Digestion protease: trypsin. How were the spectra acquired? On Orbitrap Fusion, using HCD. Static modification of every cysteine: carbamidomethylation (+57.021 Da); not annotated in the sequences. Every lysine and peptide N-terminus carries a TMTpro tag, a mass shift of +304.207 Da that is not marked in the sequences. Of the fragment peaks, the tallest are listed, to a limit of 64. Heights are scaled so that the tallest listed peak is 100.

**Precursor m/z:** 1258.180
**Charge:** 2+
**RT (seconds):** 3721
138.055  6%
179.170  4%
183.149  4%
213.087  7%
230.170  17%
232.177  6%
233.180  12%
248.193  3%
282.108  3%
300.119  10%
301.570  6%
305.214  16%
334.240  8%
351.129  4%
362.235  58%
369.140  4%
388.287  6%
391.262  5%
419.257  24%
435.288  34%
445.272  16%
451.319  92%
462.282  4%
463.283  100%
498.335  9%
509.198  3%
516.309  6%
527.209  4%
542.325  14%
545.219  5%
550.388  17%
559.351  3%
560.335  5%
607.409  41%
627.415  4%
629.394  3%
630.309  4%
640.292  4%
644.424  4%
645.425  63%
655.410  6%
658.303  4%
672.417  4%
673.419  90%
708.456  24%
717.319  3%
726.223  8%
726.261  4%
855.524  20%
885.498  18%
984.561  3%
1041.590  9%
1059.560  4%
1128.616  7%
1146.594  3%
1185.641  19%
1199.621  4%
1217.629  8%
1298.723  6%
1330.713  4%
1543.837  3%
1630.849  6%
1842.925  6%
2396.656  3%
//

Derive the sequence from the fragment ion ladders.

The precursor at m/z 1258.180, charge 2+, has a neutral mass of 2514.345 Da.

The y ladder begins at 19.018 (water plus a proton) and is read from the C-terminus:
y1 451.319: +432.301 = K(+304.21)
y2 550.388: +99.069 = V
y3 607.409: +57.021 = G
y4 708.456: +101.047 = T
y5 855.524: +147.068 = F
y6 984.561: +129.037 = E
y7 1041.590: +57.029 = G
y8 1128.616: +87.026 = S
y9 1185.641: +57.025 = G
y10 1298.723: +113.082 = L/I
y ion 1543.837: +245.114 = a gap, left open
Gap between the last y ion and the whole peptide (MH+): 971.52 = a gap, left open

From a start of one proton (1.007), the b ions read from the N-terminal end:
b1 362.235: +361.228 = G with the terminal +304.21
b2 463.283: +101.048 = T
b3 560.335: +97.052 = P
b4 673.419: +113.084 = L/I
b6 885.498: +212.079 = a mass that would fit D + P
b8 1059.560: +174.062 = possibly S + S
b9 1146.594: +87.034 = S
b10 1217.629: +71.035 = A
b11 1330.713: +113.084 = L/I

From b 885.498, y 1543.837 and the neutral mass: 87.03 = S
From b 1059.560, y 1543.837 and the neutral mass: 87.04 = S

These singly charged ions give only part of the sequence: GTPL(212.079 Da)SSSALGSGEFTGVK. L = Leu or Ile.

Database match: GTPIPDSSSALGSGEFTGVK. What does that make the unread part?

212.079: PD, 212.080 by calculation
The peptide's calculated mass is 2514.346 Da.

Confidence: 99%
Peak annotations:
* 213.087 = internal PD
* 282.108 = internal PDS-18
* 300.119 = internal PDS
* 305.214 = intact tag
* 334.240 = a1
* 362.235 = b1
* 435.288 = a2
* 445.272 = b2-18
* 451.319 = y1
* 463.283 = b2
* 542.325 = b3-18
* 545.219 = internal PDSSSA
* 550.388 = y2
* 560.335 = b3
* 607.409 = y3
* 645.425 = a4
* 655.410 = b4-18
* 673.419 = b4
* 708.456 = y4
* 855.524 = y5
* 885.498 = b6
* 984.561 = y6
* 1041.590 = y7
* 1059.560 = b8
* 1128.616 = y8
* 1146.594 = b9
* 1185.641 = y9
* 1199.621 = b10-18
* 1217.629 = b10
* 1298.723 = y10
* 1330.713 = b11
* 1543.837 = y13
* 1630.849 = y14
* 1842.925 = y16